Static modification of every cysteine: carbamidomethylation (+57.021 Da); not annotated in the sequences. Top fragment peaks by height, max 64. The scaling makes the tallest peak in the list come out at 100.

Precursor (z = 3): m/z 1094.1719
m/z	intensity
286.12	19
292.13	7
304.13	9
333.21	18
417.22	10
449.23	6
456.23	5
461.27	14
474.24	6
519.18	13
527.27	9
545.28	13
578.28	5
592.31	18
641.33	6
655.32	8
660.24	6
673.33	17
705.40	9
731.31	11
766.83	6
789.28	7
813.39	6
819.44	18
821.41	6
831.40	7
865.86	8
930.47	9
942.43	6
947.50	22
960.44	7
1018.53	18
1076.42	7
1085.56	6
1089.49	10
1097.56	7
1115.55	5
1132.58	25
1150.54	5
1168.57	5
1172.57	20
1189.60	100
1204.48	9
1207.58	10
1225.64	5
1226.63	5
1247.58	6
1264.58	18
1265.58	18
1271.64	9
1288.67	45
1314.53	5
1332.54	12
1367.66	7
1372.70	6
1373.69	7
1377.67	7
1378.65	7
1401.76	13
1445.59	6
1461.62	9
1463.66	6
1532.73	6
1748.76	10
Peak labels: y3 333.21 | y4 461.27 | y5 592.31 | y6 705.40 | y7 819.44 | y8 947.50 | y9 1018.53 | y10 1132.58 | y11 1189.60 | y12 1288.67 | y13 1401.76 | b3 304.13 | b4 417.22 | b5 474.24 | b6 545.28 | b7 673.33 | b9 831.40 | b10 960.44 | b11 1089.49 | b14 1461.62 | y8-NH3 930.47 | y10-NH3 1115.55 | y11-NH3 1172.57 | y12-NH3 1271.64 | b3-H2O 286.12 | b5-H2O 456.23 | b7-H2O 655.32 | b9-H2O 813.39 | b10-H2O 942.43
Top candidate: ATMLGAQGTEEDQEATDMLVGNAQNLMQSVK [99%]
Mods: none; Monoisotopic mass: 3279.5057 Da; Bonds covered: 20 of 30; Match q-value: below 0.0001; Measured neutral mass: 3279.494 Da; Residues whose order the peaks leave open: A1-M3, G8-T9, D12-E14, A15-M18, S29-K31

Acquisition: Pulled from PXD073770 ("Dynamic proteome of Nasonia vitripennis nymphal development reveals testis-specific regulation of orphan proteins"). The sample derives from Nasonia vitripennis. The protein sample was treated with trypsin for digestion. What were the spectra measured on? Q Exactive HF.